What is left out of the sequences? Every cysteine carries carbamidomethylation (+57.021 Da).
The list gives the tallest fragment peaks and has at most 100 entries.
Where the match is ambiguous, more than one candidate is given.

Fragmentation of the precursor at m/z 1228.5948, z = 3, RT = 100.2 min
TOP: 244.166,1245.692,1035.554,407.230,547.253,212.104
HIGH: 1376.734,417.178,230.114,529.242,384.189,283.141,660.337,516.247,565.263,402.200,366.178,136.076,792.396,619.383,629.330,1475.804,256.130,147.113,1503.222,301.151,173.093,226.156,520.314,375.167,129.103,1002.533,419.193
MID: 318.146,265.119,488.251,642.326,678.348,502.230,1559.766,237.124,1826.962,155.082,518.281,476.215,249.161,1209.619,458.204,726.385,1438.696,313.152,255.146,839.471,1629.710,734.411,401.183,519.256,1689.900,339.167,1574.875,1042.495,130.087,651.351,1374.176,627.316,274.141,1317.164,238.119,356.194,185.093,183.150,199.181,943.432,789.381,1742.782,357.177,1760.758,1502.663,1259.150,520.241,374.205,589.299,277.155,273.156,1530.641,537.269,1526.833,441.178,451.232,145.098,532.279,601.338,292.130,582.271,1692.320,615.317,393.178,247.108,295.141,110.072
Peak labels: 147.113 (y1 +K); 244.166 (y2 +P); 407.230 (y3 +Y); 520.314 (y4 +I); 619.383 (y5 +V); 734.411 (y6 +D); 1035.554 (y9 +PGF); 518.281 (y9^2); 1245.692 (y11 +PL); 1376.734 (y12 +M); 1475.804 (y13 +V); 1574.875 (y14 +V); 1689.900 (y15 +D); 1826.962 (y16 +H); 1209.619 (y21^2); 1259.150 (y22^2 +V); 1374.176 (y24^2 +DD); 1438.696 (y25^2 +E); 1503.222 (y26^2 +E); 1559.766 (y27^2 +I); 230.114 (b3 +GAT); 301.151 (b4 +A); 402.200 (b5 +T); 565.263 (b6 +Y); 678.348 (b7 +I); 129.103 (y1-H2O); 130.087 (y1-NH3); 226.156 (y2-H2O); 212.104 (b3-H2O); 283.141 (b4-H2O); 384.189 (b5-H2O); 547.253 (b6-H2O); 660.337 (b7-H2O); 789.381 (b8-H2O); 273.156 (a4); 374.205 (a5); 537.269 (a6); 145.098 (AT-CO internal); 155.082 (PG internal); 173.093 (AT internal); 237.124 (TY-CO internal); 247.108 (TY-H2O internal); 249.161 (YI-CO internal); 256.130 (TAT-H2O internal); 265.119 (TY internal); 274.141 (TAT internal); 277.155 (YI internal); 366.178 (IHD internal); 417.178 (PGFD internal); 419.193 (GFDV internal); 451.232 (HDVV internal); 516.247 (PGFDV internal); 627.316 (PLPGFD internal); 629.330 (PGFDVI internal); 110.072 (immonium H); 136.076 (immonium Y)
Possible identities: {"GATATYIEEDDVNNYSIHDVVMPLPGFDVIYPK selected as M+1": "high, 90%"}
Matched intensity: 75%
Backbone bonds with an ion: 22 of 32
Protein match: Pseudouridylate synthase 7 homolog (PUS7, Q96PZ0)
Organism: Homo sapiens
Observed mass: 3682.763 Da (M+1 peak)

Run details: Sample source (organism): Homo sapiens. Sample conditions: material: bladder tissue; method: LC-MS/MS, Q Exactive HF. Proteolysis was carried out with trypsin. Fragmentation used: HCD.